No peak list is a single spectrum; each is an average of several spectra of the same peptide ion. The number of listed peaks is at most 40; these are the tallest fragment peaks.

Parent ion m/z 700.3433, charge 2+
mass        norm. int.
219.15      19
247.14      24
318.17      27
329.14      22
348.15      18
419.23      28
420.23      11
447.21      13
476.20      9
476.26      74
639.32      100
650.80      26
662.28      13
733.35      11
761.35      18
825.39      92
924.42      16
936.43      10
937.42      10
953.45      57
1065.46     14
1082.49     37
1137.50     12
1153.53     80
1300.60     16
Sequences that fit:
* VFAEQWYGPFR | 99%
Modifications: none
Theoretical neutral mass: 1398.6721 Da
Bonds covered: 8 of 10
Residues the ladder does not order: P9-R11
Annotated peaks:
| m/z | ion |
|---|---|
| 219.15 | a(2) |
| 247.14 | b(2) |
| 318.17 | b(3) |
| 329.14 | internal AEQ |
| 348.15 | internal FAE |
| 419.23 | y(3) |
| 447.21 | b(4) |
| 476.20 | internal FAEQ |
| 476.26 | y(4) |
| 639.32 | y(5) |
| 650.80 | y(10)^2+ |
| 733.35 | a(6) |
| 761.35 | b(6) |
| 825.39 | y(6) |
| 924.42 | b(7) |
| 936.43 | y(7)-NH3 |
| 953.45 | y(7) |
| 1065.46 | y(8)-NH3 |
| 1082.49 | y(8) |
| 1153.53 | y(9) |
| 1300.60 | y(10) |

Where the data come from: Sample: Zea mays. The technique used to fragment the peptides was CID.